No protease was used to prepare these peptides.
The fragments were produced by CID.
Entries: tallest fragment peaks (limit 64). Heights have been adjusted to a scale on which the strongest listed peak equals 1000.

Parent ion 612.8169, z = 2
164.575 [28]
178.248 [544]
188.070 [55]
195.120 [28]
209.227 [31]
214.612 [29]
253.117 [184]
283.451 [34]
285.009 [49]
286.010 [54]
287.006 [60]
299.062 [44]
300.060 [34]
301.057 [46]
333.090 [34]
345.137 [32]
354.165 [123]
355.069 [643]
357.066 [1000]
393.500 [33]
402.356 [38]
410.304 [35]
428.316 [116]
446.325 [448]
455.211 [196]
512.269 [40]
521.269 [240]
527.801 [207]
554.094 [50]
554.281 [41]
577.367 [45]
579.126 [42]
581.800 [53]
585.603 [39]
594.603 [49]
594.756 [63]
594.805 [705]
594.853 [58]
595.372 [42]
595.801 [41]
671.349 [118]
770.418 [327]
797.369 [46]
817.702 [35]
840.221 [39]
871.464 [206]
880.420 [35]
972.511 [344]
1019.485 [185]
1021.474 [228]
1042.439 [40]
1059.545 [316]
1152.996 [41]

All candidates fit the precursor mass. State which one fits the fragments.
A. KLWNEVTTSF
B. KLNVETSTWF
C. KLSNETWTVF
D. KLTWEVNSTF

A - KLWNEVTTSF. Ion types: b and y; matched: 10 for A, 1 for B, 1 for C and 3 for D.

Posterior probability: 99%
Fragment ions: b8 (972.511), b6 (770.418), b9 (1059.545), b9-H2O^2+ (521.269), b7 (871.464), y4 (455.211), y2 (253.117), y3 (354.165), b5 (671.349), y7 (797.369), y5 (554.281)